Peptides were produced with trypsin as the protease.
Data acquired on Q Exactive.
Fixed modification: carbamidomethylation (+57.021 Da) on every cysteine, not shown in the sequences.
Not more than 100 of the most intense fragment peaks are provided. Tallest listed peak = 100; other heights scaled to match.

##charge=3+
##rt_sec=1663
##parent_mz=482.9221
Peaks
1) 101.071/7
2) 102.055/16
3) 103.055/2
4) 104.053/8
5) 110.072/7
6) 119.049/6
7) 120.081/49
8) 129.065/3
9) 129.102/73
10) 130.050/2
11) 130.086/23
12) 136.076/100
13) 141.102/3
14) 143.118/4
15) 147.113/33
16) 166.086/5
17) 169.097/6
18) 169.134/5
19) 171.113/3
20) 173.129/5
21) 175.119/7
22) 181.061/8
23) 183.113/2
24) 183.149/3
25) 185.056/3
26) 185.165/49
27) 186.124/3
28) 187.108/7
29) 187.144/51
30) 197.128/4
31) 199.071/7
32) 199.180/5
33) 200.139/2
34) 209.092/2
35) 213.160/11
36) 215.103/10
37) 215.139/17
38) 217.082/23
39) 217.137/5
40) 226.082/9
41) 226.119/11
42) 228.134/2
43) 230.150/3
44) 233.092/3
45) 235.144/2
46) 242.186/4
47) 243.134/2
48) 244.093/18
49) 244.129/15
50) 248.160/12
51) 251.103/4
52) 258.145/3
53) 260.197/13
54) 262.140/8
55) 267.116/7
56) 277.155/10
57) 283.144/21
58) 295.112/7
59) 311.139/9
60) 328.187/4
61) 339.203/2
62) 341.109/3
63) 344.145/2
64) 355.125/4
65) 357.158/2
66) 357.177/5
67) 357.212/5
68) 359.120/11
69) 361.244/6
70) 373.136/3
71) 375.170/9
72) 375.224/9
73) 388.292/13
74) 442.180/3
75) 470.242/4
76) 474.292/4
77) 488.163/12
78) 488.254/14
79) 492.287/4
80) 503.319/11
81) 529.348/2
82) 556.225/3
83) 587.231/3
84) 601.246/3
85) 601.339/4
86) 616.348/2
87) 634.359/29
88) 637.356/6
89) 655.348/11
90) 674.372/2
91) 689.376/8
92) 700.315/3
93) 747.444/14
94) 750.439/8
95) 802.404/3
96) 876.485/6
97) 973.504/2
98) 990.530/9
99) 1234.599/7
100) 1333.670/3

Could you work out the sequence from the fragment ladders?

The precursor at m/z 482.9221, charge 3+, has a neutral mass of 1445.744 Da.

y ions, from the C-terminus, starting at water plus a proton (19.018):
y1 147.113: +128.095 = K
y2 260.197: +113.084 = L/I
y3 388.292: +128.095 = K
y4 503.319: +115.027 = D
y5 634.359: +131.040 = M
y6 747.444: +113.085 = L/I
y7 876.485: +129.041 = E
y8 990.530: +114.045 = N
y10 1234.599: +244.069 = a gap that could be D + E, or M(+15.99) + P
y11 1333.670: +99.071 = V
Between the last y ion and the whole peptide (MH+): 113.08 = L/I

b fragments, read from the N-terminus, starting with one proton (1.007):
b2 213.160: +212.153 = a gap that could be L/I + V
b3 328.187: +115.027 = D
b? 700.315: +372.128 = a gap, not read here

Joining the ladders at b 328.187 and y 990.530: 129.04 = E

The peptide in the match is IVDENEIMDKIK, at 1445.744 Da by calculation. Note that the steps do not separate L from I.

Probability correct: 99%
Explained peaks: 102.055: imm E, 104.053: imm M, 129.102: y1-H2O, 130.086: y1-NH3, 147.113: y1, 185.165: a2, 213.160: b2, 242.186: y2-H2O, 260.197: y2, 328.187: b3, 341.109: internal-DEN-H2O, 344.145: internal-VDE, 355.125: internal-ENE-H2O, 357.177: internal-NEI, 357.212: internal-DKI, 359.120: internal-DEN, 373.136: internal-ENE, 375.170: internal-MDK, 388.292: y3, 488.163: internal-DENE, 488.254: internal-IMDK, 503.319: y4, 616.348: y5-H2O, 634.359: y5, 700.315: b6, 747.444: y6, 876.485: y7, 973.504: y8-NH3, 990.530: y8, 1234.599: y10, 1333.670: y11